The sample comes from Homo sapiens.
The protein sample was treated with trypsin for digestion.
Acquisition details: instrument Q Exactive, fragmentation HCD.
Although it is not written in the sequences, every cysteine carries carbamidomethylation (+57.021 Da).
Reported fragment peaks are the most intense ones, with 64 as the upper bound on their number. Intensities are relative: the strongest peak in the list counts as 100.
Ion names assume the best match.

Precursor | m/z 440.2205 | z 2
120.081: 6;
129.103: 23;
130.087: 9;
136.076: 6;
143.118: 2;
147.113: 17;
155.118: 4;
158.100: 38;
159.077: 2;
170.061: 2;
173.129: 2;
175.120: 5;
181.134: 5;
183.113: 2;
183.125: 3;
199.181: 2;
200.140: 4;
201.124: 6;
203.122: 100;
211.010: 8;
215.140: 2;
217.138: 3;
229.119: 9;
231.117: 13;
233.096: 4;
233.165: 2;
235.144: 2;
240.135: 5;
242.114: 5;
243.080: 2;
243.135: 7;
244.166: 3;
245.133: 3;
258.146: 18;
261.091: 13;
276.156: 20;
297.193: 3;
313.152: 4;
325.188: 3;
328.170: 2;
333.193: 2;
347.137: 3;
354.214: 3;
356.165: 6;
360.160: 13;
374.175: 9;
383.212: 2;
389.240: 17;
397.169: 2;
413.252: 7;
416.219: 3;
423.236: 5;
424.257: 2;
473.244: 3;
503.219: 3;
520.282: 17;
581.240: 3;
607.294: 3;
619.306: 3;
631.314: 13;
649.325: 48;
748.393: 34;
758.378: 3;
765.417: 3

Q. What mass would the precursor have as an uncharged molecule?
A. 878.426 Da, obtained as 2 × (m/z − 1.00728).

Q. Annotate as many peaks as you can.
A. {"y1": 147.113, "y2": 276.156, "y3": 389.240, "y4": 520.282, "y5": 649.325, "y6": 748.393, "b2": 231.117, "b3": 360.160, "y1-H2O": 129.103, "y1-NH3": 130.087, "y2-H2O": 258.146, "y5-H2O": 631.314, "a2": 203.122, "internal VE-CO": 201.124, "internal LE-CO": 215.140, "internal ML-CO": 217.138, "internal VE": 229.119, "internal EM-CO": 233.096, "internal EM-H2O": 243.080, "internal LE": 243.135, "internal ML": 245.133, "internal EM": 261.091, "internal EML-H2O": 356.165, "internal EML": 374.175, "internal VEML": 473.244, "internal EMLE": 503.219}

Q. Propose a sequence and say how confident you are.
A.
  MVEMLEK (0.99)

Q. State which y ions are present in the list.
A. y1, y2, y3, y4, y5 and y6.